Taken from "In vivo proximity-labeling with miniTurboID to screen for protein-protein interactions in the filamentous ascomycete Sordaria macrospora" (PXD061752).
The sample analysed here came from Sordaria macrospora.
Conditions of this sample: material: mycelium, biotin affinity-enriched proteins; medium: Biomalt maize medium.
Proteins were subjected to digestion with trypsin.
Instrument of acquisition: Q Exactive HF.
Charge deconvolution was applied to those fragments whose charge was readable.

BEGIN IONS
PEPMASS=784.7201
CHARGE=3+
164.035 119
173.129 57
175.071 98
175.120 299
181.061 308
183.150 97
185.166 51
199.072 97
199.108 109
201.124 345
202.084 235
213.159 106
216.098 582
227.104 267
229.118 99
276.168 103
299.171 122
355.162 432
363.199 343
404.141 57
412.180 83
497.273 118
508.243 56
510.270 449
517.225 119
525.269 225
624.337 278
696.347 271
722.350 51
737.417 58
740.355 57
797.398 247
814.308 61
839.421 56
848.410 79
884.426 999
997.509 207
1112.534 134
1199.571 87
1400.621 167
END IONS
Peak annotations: 175.120 [y1 +R]; 276.168 [y2 +T]; 363.199 [y3 +S]; 510.270 [y4 +F]; 696.347 [y5 +W]; 797.398 [y6 +T]; 884.426 [y7 +S]; 997.509 [y8 +I]; 1112.534 [y9 +D]; 1199.571 [y10 +S]; 216.098 [b2 +SQ]; 740.355 [b7]; 839.421 [b8 +V]; 199.072 [b2-NH3]; 722.350 [b7-H2O]; 173.129 [internal LS-CO]; 185.166 [internal LV-CO]; 199.108 [internal PE-CO]; 201.124 [internal LS]; 202.084 [internal SN]; 213.159 [internal LV]; 227.104 [internal PE]; 229.118 [internal DI]; 299.171 [internal QGL]; 355.162 [internal QPE]; 404.141 [internal SNSD]; 412.180 [internal PEQG]; 525.269 [internal PEQGL]; 624.337 [internal PEQGLV]
Possible sequences: {"SQPEQGLVLSNSDISTWFSTR": "firm"}
Chemical formula: C102H158N28O36 | Precursor mass error: -0.4 ppm | Explained intensity: 83% | Bonds covered: 13 of 20 | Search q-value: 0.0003 | Taxon: Sordaria macrospora | Order not fixed by the main ion series: S1-Q2, P3-L7, L9-N11